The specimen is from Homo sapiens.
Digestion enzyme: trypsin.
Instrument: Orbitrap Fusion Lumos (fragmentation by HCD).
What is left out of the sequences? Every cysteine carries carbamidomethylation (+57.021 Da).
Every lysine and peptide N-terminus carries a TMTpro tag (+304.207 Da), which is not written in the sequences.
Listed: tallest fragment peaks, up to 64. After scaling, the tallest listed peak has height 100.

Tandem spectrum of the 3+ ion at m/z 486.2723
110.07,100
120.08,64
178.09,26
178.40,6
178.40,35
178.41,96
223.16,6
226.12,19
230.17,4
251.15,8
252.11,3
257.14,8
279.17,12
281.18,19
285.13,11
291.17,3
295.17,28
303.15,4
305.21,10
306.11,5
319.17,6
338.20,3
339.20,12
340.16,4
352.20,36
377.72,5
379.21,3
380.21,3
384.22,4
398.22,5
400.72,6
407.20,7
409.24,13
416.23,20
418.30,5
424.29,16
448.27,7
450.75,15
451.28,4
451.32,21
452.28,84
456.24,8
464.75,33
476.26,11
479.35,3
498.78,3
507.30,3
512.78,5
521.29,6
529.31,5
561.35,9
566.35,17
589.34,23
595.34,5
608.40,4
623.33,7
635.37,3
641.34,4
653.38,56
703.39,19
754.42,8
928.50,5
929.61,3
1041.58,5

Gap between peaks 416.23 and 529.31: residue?
A difference of 113.08 is observed; it matches leucine or isoleucine (L/I), residue mass 113.08.

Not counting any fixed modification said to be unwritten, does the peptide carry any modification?
Modifications to report: none.

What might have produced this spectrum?
FHNPQIHFL
Estimated probability: 0.99
Competing matches: n/a

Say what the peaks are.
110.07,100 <H immonium>
120.08,64 <F immonium>
178.09,26 <?>
178.40,6 <?>
178.40,35 <?>
178.41,96 <?>
223.16,6 <IH-CO internal>
226.12,19 <PQ internal>
230.17,4 <?>
251.15,8 <IH internal>
252.11,3 <HN internal>
257.14,8 <HF-CO internal>
279.17,12 <y2>
281.18,19 <?>
285.13,11 <HF internal>
291.17,3 <?>
295.17,28 <b2^2>
303.15,4 <?>
305.21,10 <cleaved tag>
306.11,5 <?>
319.17,6 <?>
338.20,3 <?>
339.20,12 <PQI internal>
340.16,4 <NPQ internal>
352.20,36 <b3^2>
377.72,5 <y6^2>
379.21,3 <QIH internal>
380.21,3 <?>
384.22,4 <?>
398.22,5 <y3-H2O>
400.72,6 <b4^2>
407.20,7 <?>
409.24,13 <?>
416.23,20 <y3>
418.30,5 <?>
424.29,16 <a1>
448.27,7 <?>
450.75,15 <?>
451.28,4 <?>
451.32,21 <?>
452.28,84 <b1>
456.24,8 <b5-NH3^2>
464.75,33 <b5^2>
476.26,11 <PQIH internal>
479.35,3 <?>
498.78,3 <?>
507.30,3 <?>
512.78,5 <b6-NH3^2>
521.29,6 <b6^2>
529.31,5 <y4>
561.35,9 <a2>
566.35,17 <?>
589.34,23 <b2>
595.34,5 <?>
608.40,4 <?>
623.33,7 <PQIHF internal>
635.37,3 <?>
641.34,4 <?>
653.38,56 <?>
703.39,19 <b3>
754.42,8 <y6>
928.50,5 <b5>
929.61,3 <?>
1041.58,5 <b6>

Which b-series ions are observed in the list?
b1, b2, b3, b4, b5 and b6.